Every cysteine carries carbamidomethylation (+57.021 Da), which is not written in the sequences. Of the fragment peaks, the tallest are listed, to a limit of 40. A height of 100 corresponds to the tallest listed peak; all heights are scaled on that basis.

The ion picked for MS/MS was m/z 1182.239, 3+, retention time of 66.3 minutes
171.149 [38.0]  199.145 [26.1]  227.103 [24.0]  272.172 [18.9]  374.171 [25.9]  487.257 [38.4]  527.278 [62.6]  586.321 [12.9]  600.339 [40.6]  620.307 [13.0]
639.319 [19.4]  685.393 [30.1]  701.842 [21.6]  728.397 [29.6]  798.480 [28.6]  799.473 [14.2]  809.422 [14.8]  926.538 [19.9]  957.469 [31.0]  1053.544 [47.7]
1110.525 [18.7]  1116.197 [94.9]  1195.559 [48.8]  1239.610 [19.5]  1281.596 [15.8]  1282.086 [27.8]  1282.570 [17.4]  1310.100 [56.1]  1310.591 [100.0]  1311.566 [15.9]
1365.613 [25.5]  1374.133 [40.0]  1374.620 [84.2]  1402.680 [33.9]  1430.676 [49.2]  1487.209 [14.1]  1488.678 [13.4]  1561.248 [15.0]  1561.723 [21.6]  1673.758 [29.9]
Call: VVPEFLIQGGDPTGTGMGGESIYGEPFAVETHPR
Confidence: probable
Could also be: none found
Chemical formula: C158H238N40O51S
Explained intensity: 79%
Backbone bonds with an ion: 13 of 33
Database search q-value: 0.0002
Protein: Peptidylprolyl isomerase cyp7 (cyp7, O42941)
Residues: 57-90
Protein's organism: Schizosaccharomyces pombe
Precursor neutral mass: 3543.695 Da
Ions assigned:
  1310.591 y26++ isotope
  1116.197 y32+++
  527.278 y9++
  1310.100 y26++
  1430.676 y28++
  1195.559 y23++
  1053.544 y9+
  600.339 internal-PEFLI
  1374.133 y27++
  487.257 internal-PEFL
  171.149 a2+
  1402.680 y12+
  685.393 b6+
  1673.758 y32++
  728.397 internal-PEFLIQ
  798.480 b7+
  199.145 b2+
  374.171 internal-PEF
  1365.613 y27-NH3++
  227.103 internal-PE
  701.842 y12++
  926.538 b8+
  1239.610 y11+
  639.319 y5+
  272.172 y2+
  1281.596 y25++
  809.422 y7+
  1487.209 y29++
  620.307 y11++

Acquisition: Sample origin: Schizosaccharomyces pombe. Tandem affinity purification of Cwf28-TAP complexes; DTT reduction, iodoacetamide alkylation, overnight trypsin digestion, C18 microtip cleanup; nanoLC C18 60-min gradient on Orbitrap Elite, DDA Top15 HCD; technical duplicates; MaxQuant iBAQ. The sample: strain: h- cwf28-TAP::KanMX4; genotype: Cwf28 C-terminally TAP-tagged; material: tandem affinity purification eluate from cells; treatment: bait: Cwf28-TAP; medium: YE + 5S, 32 °C; extract: tandem affinity purification, tryptic digest. Digestion was done with trypsin. The fragmentation method was HCD, and the measurements were made on LTQ Orbitrap Elite.